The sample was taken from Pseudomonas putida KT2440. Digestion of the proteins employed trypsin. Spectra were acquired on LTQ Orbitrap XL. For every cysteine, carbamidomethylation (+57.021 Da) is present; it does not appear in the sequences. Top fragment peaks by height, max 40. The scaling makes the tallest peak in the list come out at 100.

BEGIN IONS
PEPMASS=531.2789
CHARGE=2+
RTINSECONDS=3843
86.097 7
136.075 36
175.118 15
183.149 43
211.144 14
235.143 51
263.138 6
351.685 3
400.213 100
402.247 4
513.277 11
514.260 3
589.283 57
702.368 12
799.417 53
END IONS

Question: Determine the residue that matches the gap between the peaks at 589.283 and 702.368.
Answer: That is a gap of 113.085, so it matches leucine or isoleucine (L/I) (residue mass 113.084).

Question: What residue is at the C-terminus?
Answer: Residue: arginine (R).

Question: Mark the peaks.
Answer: 175.118 y1, 589.283 y5, 702.368 y6, 351.685 y6^2, 799.417 y7, 400.213 y7^2, 263.138 b2, 235.143 a2, 183.149 PI-CO internal, 211.144 PI internal, 86.097 Imm-L/I, 136.075 Imm-Y

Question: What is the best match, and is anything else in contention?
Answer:
* YVPIGYHGR 98%

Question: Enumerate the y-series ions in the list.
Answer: y1, y5, y6 and y7.

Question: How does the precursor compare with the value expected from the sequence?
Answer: Expected m/z 531.2800; deviation -2.0 ppm.